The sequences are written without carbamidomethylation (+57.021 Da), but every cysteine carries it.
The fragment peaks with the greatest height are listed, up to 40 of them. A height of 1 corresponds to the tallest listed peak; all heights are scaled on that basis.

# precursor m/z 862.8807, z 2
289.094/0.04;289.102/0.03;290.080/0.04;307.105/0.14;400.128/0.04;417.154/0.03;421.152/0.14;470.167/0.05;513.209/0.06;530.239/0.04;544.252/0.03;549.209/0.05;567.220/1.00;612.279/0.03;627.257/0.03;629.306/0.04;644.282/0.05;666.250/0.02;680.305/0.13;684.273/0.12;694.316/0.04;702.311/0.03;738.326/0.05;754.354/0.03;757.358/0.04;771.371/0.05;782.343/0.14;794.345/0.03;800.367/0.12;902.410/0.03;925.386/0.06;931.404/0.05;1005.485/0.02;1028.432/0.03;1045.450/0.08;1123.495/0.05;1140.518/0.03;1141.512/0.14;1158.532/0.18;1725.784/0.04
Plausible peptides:
1. QQCINGVMNLPYCQ | 99%
PTMs: only the fixed ones
Elemental formula: C71H113N21O23S3
Intensity explained: 80%
Observed mass: 1723.747 Da
Matched peaks:
289.094/0.04 [y2-H2O];289.102/0.03 [unassigned];290.080/0.04 [y2-NH3];307.105/0.14 [y2];400.128/0.04 [b3-NH3];417.154/0.03 [b3];421.152/0.14 [int PYC];470.167/0.05 [y3];513.209/0.06 [b4-NH3];530.239/0.04 [b4];544.252/0.03 [unassigned];549.209/0.05 [y4-H2O];567.220/1.00 [y4];612.279/0.03 [unassigned];627.257/0.03 [b5-NH3];629.306/0.04 [unassigned];644.282/0.05 [b5];666.250/0.02 [unassigned];680.305/0.13 [y5];684.273/0.12 [b6-NH3];694.316/0.04 [unassigned];702.311/0.03 [unassigned];738.326/0.05 [unassigned];754.354/0.03 [unassigned];757.358/0.04 [unassigned];771.371/0.05 [unassigned];782.343/0.14 [unassigned];794.345/0.03 [y6];800.367/0.12 [b7];902.410/0.03 [unassigned];925.386/0.06 [y7];931.404/0.05 [b8];1005.485/0.02 [unassigned];1028.432/0.03 [b9-NH3];1045.450/0.08 [b9];1123.495/0.05 [unassigned];1140.518/0.03 [b10-H2O];1141.512/0.14 [b10-NH3];1158.532/0.18 [b10];1725.784/0.04 [unassigned]

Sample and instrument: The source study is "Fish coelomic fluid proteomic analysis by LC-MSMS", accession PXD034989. For digestion, trypsin was used. The measurements were made on timsTOF Pro.